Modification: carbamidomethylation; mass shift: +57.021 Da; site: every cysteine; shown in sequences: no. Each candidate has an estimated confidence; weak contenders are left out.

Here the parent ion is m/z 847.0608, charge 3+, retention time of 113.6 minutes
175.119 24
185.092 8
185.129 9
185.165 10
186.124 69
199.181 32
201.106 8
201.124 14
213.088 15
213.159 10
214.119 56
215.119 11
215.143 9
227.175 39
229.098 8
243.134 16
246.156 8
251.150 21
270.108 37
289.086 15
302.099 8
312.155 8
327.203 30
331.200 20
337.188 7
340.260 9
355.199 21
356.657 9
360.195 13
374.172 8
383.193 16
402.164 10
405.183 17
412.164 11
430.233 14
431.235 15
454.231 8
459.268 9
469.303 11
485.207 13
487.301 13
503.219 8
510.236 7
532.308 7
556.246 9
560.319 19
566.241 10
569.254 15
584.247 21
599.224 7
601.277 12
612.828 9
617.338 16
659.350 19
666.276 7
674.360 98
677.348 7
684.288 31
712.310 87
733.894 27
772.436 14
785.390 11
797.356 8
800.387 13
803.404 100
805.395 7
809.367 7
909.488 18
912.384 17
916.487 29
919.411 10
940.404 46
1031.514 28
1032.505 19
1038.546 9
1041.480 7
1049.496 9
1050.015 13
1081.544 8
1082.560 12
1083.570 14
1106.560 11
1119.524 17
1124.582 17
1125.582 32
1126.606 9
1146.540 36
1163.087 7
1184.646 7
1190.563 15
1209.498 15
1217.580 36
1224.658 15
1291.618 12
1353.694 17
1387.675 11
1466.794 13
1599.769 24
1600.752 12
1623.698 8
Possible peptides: no reliable match
Neutral mass: 2538.161 Da

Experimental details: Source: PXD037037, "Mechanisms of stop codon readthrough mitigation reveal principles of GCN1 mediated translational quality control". Species in the dataset: Caenorhabditis elegans and Homo sapiens. Digestion enzyme: trypsin. MS2 spectra: HCD, acquired on Q Exactive HF.